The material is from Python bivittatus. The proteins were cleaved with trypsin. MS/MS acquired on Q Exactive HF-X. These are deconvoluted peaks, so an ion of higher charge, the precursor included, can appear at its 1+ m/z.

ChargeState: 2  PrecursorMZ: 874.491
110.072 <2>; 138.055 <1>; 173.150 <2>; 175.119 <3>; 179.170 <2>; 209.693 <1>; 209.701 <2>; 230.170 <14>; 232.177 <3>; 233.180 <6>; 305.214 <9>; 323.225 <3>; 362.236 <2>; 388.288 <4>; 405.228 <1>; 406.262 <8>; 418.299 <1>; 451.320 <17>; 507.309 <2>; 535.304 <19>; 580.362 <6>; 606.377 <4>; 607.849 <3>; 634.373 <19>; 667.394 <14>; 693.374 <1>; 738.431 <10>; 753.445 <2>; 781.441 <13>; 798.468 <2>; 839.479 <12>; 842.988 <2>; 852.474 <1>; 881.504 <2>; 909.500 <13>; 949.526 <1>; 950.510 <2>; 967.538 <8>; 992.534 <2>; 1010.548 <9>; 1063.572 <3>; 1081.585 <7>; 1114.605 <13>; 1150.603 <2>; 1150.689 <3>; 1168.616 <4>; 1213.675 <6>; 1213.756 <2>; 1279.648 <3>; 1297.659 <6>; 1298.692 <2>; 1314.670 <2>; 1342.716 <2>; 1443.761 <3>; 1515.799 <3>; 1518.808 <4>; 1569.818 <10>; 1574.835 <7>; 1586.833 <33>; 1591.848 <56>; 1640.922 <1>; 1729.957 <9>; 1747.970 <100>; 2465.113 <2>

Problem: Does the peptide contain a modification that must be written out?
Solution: Yes, the peptide has a TMTpro tag on the N-terminus and a TMTpro tag on K10.

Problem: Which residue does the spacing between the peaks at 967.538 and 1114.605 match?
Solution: The residue mass of phenylalanine (F) is 147.068, which matches the gap of 147.067.

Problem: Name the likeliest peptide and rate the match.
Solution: [+304.2071]-TEVFQTASEK[+304.2071]
Probability: 0.99
Alternatives: none

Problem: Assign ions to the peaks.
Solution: 305.214 [whole tag]; 406.262 [b1]; 451.320 [y1]; 507.309 [a2]; 535.304 [b2]; 580.362 [y2]; 606.377 [a3]; 634.373 [b3]; 667.394 [y3]; 738.431 [y4]; 753.445 [a4]; 781.441 [b4]; 839.479 [y5]; 881.504 [a5]; 909.500 [b5]; 949.526 [y6-H2O]; 950.510 [y6-NH3]; 967.538 [y6]; 992.534 [b6-H2O]; 1010.548 [b6]; 1063.572 [b7-H2O]; 1081.585 [b7]; 1114.605 [y7]; 1150.603 [b8-H2O]; 1168.616 [b8]; 1213.675 [y8]; 1279.648 [b9-H2O]; 1297.659 [b9]; 1342.716 [y9]; 1747.970 [parent]